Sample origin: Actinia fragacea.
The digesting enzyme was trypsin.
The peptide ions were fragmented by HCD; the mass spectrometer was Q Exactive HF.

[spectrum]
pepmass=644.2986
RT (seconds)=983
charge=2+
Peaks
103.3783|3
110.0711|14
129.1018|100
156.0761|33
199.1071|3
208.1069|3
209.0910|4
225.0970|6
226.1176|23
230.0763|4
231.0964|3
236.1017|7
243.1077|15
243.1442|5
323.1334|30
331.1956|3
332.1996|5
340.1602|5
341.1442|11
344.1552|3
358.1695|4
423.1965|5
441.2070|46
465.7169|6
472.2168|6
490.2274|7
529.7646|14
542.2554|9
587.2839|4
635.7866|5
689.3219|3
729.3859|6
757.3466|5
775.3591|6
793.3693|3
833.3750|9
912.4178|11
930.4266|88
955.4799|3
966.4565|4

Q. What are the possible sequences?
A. DNKPGSFTPTSH
Estimated confidence: confident, 99%

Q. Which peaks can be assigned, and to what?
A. 110.0711: imm. H | 156.0761: y1 | 199.1071: internal TP | 225.0970: y2-H2O | 230.0763: b2 | 243.1077: y2 | 243.1442: internal NK | 340.1602: b3-H2O | 341.1442: b3-NH3 | 344.1552: y3 | 358.1695: b3 | 423.1965: y4-H2O | 441.2070: y4 | 465.7169: y9²⁺ | 490.2274: internal PGSFT | 529.7646: y10²⁺ | 542.2554: y5 | 587.2839: internal PGSFTP | 635.7866: prec-NH3²⁺ | 689.3219: y6 | 833.3750: y8 | 912.4178: y9-H2O | 930.4266: y9

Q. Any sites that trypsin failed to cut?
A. There are none.

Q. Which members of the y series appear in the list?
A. y1, y2, y3, y4, y5, y6, y8, y9 and y10.

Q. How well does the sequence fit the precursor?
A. Computed m/z 644.3018, giving -5.0 ppm error.